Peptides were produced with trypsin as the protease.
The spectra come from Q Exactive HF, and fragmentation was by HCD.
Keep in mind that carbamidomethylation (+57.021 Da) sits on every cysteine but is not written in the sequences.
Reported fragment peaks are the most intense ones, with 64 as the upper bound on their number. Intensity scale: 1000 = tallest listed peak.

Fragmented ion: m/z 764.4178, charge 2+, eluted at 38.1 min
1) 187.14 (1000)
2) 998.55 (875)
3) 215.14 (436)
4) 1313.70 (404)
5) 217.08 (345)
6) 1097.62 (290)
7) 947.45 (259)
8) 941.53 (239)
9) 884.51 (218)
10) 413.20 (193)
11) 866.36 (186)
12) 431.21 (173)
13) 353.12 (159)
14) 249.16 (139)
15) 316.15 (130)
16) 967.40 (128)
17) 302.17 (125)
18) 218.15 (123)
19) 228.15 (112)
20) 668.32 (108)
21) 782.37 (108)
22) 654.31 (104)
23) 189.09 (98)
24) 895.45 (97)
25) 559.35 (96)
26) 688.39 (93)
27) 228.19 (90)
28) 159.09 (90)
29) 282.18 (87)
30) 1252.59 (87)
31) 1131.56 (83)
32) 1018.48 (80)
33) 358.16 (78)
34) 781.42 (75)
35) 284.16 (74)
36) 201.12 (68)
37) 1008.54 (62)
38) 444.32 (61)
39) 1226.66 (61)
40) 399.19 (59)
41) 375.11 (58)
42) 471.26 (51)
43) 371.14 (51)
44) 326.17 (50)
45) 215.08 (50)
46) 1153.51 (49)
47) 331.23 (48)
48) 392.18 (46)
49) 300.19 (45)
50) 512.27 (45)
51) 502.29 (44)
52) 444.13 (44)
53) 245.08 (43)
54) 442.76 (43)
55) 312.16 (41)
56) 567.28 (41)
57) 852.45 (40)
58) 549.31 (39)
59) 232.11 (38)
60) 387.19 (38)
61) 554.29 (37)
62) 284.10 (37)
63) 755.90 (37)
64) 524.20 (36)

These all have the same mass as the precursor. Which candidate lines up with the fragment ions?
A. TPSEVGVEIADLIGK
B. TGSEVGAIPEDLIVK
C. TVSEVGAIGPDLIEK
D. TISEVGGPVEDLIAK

TISEVGGPVEDLIAK, choice D. Count the b and y ions that match: 0 for A, 0 for B, 3 for C and 16 for D.

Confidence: very strong, 99%
Peak assignments: y2 218.15, y3 331.23, y4 444.32, y5 559.35, y6 688.39, y8 884.51, y8++ 442.76, y9 941.53, y10 998.55, y11 1097.62, y11++ 549.31, y12 1226.66, y13 1313.70, b2 215.14, b3 302.17, b4 431.21, y2-NH3 201.12, b3-H2O 284.16, b4-H2O 413.20, b5-H2O 512.27, a2 187.14, precursor-NH3++ 755.90, int SE-CO 189.09, int SE 217.08, int ED 245.08, int SEV 316.15, int PVE 326.17, int EDL 358.16, int PVEDL 554.29
Probable second peptide in the scan: LYDELLQSYQEK, charge 2, m/z 764.88; its peaks: b3 392.18, y4 567.28, y5 654.31, y6 782.37, y7 895.45, y8 1008.54